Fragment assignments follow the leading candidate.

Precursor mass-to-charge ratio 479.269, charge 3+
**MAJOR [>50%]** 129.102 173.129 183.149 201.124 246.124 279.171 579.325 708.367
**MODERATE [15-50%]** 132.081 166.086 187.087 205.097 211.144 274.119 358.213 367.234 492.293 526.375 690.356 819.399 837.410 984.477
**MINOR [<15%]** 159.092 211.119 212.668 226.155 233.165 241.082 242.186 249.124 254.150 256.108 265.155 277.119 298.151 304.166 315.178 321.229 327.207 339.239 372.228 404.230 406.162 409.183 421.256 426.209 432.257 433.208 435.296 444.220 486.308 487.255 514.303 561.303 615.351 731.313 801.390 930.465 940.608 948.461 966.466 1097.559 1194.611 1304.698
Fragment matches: 579.325 y(5) | 708.367 y(6) | 492.293 y(4) | 837.410 y(7) | 984.477 y(8) | 819.399 y(7)-H2O | 690.356 y(6)-H2O | 166.086 y(1) | 358.213 internal-PIF | 487.255 internal-PIFE | 421.256 y(3) | 315.178 internal-SAR | 242.186 b(2) | 1097.559 y(9) | 966.466 y(8)-H2O | 486.308 internal-KPIF | 444.220 internal-ESAR | 435.296 b(4)-NH3 | 339.239 b(3) | 404.230 y(3)-NH3 | 321.229 b(3)-H2O | 1304.698 y(11)-H2O | 1194.611 y(10) | 265.155 y(2) | 406.162 internal-FEE
Suggested sequence: LKPIFEESARVF
P(correct): 0.99
Modifications: none
Calculated mass: 1434.7871 Da
Source protein: Endoplasmic reticulum resident protein 44.2 (erp-44.2, Q17688)
Residues: 60-71
Protein's organism: Caenorhabditis elegans
Peptide ends: one end was not made by the enzyme

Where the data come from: The specimen is from Caenorhabditis elegans. Proteins were proteolysed with chymotrypsin.